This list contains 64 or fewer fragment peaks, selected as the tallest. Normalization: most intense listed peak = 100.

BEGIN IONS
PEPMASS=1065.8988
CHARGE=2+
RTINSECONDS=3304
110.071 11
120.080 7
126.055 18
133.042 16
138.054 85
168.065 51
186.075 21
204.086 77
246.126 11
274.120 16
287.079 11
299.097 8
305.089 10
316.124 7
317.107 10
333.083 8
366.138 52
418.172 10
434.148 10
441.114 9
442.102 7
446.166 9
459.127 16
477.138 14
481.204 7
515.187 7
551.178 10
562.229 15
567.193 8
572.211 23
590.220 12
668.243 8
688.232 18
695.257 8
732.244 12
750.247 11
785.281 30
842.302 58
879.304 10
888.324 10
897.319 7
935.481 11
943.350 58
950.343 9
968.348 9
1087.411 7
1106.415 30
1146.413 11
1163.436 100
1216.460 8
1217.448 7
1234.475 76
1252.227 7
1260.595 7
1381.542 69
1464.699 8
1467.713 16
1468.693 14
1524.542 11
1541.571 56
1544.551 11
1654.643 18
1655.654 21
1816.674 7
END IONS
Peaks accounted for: 551.18 -> y4+, 688.23 -> y5+ +H, 785.28 -> y6+ +P, 842.30 -> y7+ +G, 943.35 -> y8+ +T, 1106.42 -> y9+ +Y, 1163.44 -> y10+ +G, 1234.48 -> y11+ +A, 1381.54 -> y12+ +F, 1541.57 -> y13+ +C(+57.02), 1654.64 -> y14+ +L, 317.11 -> b4+, 477.14 -> b5+ +C(+57.02), 590.22 -> b6+ +L, 750.25 -> b7+ +C(+57.02), 897.32 -> b8+ +F, 968.35 -> b9+ +A, 1146.41 -> y10-NH3+, 1216.46 -> y11-H2O+, 1217.45 -> y11-NH3+, 1524.54 -> y13-NH3+, 299.10 -> b4-H2O+, 459.13 -> b5-H2O+, 572.21 -> b6-H2O+, 732.24 -> b7-H2O+, 879.30 -> b8-H2O+, 950.34 -> b9-H2O+, 562.23 -> a6+, 246.13 -> int C(+57.02)L-CO, 274.12 -> int C(+57.02)L, 287.08 -> int GSC(+57.02)-H2O, 305.09 -> int GSC(+57.02), 418.17 -> int GSC(+57.02)L, 434.15 -> int C(+57.02)LC(+57.02), 110.07 -> Imm-H, 120.08 -> Imm-F, 133.04 -> Imm-C(cam), 1655.65 -> y14+ isotope
Leading candidate: GDGSC(+57.02)LC(+57.02)FAGYTGPHC(+57.02)DQE
Estimated confidence: 0.99
Competing matches: none
Monoisotopic mass: 2129.7877 Da
Observed mass: 2129.783 Da

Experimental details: The sample is from Homo sapiens. Recorded for this sample: extract: whole proteome; method: triplex SILAC (light/medium/heavy), basic reversed-phase fractionation, Q Exactive; silac mix: light lenalidomide 1 uM, medium lenalidomide 10 uM, heavy DMSO; fraction: 21. Fragmentation used: HCD.